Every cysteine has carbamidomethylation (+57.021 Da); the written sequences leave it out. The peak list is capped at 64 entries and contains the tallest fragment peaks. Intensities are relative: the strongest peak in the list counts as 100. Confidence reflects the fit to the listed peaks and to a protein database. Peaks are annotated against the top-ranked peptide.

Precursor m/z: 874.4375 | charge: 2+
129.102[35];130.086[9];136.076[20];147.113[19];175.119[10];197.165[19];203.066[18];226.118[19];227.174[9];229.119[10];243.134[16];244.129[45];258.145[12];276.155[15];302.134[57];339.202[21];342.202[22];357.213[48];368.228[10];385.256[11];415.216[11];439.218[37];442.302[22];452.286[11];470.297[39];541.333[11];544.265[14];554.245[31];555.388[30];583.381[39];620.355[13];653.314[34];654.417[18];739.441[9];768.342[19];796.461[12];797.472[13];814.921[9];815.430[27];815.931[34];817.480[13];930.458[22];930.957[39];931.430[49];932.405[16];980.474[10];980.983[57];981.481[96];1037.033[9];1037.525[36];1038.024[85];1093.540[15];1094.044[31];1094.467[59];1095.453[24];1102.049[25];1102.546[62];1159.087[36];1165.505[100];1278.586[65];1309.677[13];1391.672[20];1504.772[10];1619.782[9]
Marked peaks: 129.102 (y1-H2O), 130.086 (y1-NH3), 136.076 (imm. Y), 147.113 (y1), 226.118 (b2-H2O), 227.174 (internal-LL), 229.119 (internal-DL), 244.129 (b2), 258.145 (y2-H2O), 276.155 (y2), 339.202 (b3-H2O), 342.202 (internal-DLL), 357.213 (b3), 439.218 (y3), 442.302 (a4), 452.286 (b4-H2O), 470.297 (b4), 554.245 (y4), 555.388 (a5), 583.381 (b5), 653.314 (y5), 654.417 (b6), 768.342 (y6), 817.480 (b7), 1094.467 (y8), 1165.505 (y9), 1278.586 (y10), 1309.677 (b11), 1391.672 (y11), 1619.782 (y13)
Interpretation: KDLLIAYYDVDYEK
Estimated probability: 0.90
Modified residues: none; Elemental formula: C82H122N16O26; Calculated mass: 1746.8716 Da; Share of listed intensity explained: 48%; Bonds covered: 13 of 13; Taxon: Homo sapiens; Order not shown by the fragments: none

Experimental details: This one is from Homo sapiens. Acquired with HCD fragmentation.